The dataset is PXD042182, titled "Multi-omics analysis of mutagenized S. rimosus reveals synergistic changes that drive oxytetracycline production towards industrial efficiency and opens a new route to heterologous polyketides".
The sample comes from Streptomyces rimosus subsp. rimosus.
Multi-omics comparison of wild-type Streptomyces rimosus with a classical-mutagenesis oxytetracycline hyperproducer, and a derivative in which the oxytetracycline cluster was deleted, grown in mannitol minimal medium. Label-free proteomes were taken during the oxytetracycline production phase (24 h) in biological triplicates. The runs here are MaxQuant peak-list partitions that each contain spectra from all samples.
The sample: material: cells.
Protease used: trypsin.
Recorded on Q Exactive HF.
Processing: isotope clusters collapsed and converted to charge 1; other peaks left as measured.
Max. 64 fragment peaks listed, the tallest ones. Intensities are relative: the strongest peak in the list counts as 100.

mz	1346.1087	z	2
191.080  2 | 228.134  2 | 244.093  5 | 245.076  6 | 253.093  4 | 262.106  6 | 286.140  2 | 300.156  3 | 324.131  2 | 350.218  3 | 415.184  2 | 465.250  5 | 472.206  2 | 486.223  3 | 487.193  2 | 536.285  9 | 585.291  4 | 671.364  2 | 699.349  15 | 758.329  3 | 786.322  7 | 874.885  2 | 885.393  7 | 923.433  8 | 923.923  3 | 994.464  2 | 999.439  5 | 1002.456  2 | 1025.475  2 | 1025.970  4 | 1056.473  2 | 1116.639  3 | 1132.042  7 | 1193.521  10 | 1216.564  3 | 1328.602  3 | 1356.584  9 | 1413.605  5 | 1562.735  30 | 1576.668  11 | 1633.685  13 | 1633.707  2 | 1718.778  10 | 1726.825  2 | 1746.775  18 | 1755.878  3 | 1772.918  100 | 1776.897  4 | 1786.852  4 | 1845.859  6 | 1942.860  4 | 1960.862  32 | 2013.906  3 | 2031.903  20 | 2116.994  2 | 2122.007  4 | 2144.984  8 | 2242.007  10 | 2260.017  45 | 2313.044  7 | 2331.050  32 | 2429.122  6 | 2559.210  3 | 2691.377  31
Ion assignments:
2260.017  b21
1960.862  b18
2331.050  b22
2031.903  b19
1746.775  b16
1633.685  b15
1576.668  b14
1718.778  a16
1193.521  b11
2242.007  b21-H2O
1356.584  b12
2144.984  b20
923.433  b17^2
885.393  b8
786.322  b7
2313.044  b22-H2O
262.106  y2
245.076  y2-NH3
1845.859  b17
1413.605  b13
244.093  y2-H2O
999.439  b9
1942.860  b18-H2O
758.329  a7
300.156  internal DAL
2013.906  b19-H2O
2116.994  a20
228.134  internal VQ
415.184  y4-NH3
286.140  internal VDA
1056.473  b10
Peptide matches: {"TC[+57.0215]TGTQHVNGHYGYGIVDALDAVQD": 0.99}
Modifications: carbamidomethylation on C2
Intensity explained: 53%
Source protein: Thermophilic serine proteinase (SRIMR7_31970, A0ABY3Z8Z8)
Residues: 483-507
Protein's organism: Streptomyces rimosus
Order taken from the database: T1-H7, Q24-D25